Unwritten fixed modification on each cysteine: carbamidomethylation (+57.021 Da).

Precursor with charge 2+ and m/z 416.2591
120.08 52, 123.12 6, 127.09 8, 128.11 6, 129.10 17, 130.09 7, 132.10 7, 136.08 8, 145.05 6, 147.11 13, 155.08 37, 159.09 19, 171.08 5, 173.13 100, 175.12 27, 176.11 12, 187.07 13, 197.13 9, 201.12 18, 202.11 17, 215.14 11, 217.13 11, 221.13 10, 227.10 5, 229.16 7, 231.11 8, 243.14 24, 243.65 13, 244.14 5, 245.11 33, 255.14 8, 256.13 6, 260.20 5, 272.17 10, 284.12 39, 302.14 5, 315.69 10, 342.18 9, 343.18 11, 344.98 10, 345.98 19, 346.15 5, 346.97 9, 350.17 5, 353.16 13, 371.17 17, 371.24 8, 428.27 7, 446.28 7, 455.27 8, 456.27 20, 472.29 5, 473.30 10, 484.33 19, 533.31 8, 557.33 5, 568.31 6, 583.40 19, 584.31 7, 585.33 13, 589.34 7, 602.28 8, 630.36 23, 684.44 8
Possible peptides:
1. FTVLVPR 99%
Modifications: none | Molecular formula: C40H66N10O9 | Monoisotopic mass: 830.5014 Da | Precursor error: +2.7 ppm | Intensity explained: 19% | Bonds covered: 6 of 6 | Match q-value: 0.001 | Order not fixed by the main ion series: none
Fragment ions: y1 = 175.12, y2 = 272.17, y3 = 371.24, y4 = 484.33, y5 = 583.40, y6 = 684.44, y2-NH3 = 255.14, b2-H2O = 231.11, a2 = 221.13, F immonium = 120.08

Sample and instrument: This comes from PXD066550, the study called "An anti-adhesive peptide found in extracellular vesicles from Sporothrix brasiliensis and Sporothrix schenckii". Biological source: Sporothrix sp. enzyme=trypsin. Acquired on Orbitrap Exploris 480 with HCD.